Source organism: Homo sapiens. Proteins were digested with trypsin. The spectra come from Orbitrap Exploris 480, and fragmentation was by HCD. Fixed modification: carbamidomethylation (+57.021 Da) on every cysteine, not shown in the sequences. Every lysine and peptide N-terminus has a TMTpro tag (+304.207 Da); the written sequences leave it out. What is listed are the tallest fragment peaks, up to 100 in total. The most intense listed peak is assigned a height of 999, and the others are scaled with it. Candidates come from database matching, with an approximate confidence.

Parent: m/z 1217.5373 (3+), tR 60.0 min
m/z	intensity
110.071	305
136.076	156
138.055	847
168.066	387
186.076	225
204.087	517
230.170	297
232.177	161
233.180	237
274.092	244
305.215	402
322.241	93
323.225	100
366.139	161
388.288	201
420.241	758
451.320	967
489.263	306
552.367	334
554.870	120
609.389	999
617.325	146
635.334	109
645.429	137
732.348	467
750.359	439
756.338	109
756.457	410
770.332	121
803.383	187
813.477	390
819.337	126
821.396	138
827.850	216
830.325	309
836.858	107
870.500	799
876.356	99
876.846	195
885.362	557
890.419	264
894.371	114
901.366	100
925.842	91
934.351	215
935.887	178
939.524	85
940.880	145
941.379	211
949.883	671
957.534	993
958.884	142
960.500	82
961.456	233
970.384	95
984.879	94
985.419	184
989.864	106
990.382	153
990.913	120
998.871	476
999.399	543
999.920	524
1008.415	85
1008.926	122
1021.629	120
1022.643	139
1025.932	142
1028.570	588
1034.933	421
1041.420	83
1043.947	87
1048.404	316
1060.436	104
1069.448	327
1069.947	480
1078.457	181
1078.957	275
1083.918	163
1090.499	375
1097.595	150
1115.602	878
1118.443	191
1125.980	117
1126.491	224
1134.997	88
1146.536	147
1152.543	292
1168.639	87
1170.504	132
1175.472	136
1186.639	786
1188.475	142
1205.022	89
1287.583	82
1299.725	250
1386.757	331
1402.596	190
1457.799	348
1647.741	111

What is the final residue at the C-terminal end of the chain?
Lysine (K).

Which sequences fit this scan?
DS[+79.9663]QDASAEQS[+79.9663]DHDDEVASLASASGGFGTK (prob. 0.85); another sequence or form (prob. 0.15)

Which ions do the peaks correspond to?
y(1) = 451.320, y(2) = 552.367, y(3) = 609.389, y(4) = 756.457, y(5) = 813.477, y(6) = 870.500, y(7) = 957.534, y(8) = 1028.570, y(9) = 1115.602, y(10) = 1186.639, y(11) = 1299.725, y(12) = 1386.757, y(13) = 1457.799, b(1) = 420.241, b(4) = 830.325, b(5) = 901.366, b(8) = 1188.475, y(7)-H2O = 939.524, y(9)-H2O = 1097.595, y(10)-H2O = 1168.639, b(2)-H3PO4 = 489.263, b(3)-H3PO4 = 617.325, b(4)-H3PO4 = 732.348, b(5)-H3PO4 = 803.383, b(6)-H3PO4 = 890.419, b(6)-H2O = 970.384, b(7)-H3PO4 = 961.456, b(7)-H2O = 1041.420, b(8)-H3PO4 = 1090.499, b(13)-H3PO4^2+ = 876.846, b(14)-H3PO4^2+ = 934.351, b(15)-H3PO4^2+ = 998.871, b(16)-H3PO4^2+ = 1048.404, b(17)-H3PO4^2+ = 1083.918, immonium H = 110.071, whole tag = 305.215

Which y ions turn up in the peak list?
y1, y2, y3, y4, y5, y6, y7, y8, y9, y10, y11, y12 and y13.

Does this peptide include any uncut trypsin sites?
It has none.

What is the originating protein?
Enhancer of mRNA-decapping protein 4 (EDC4, Q6P2E9), residues 870 to 898.

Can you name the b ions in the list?
b1, b4, b5 and b8.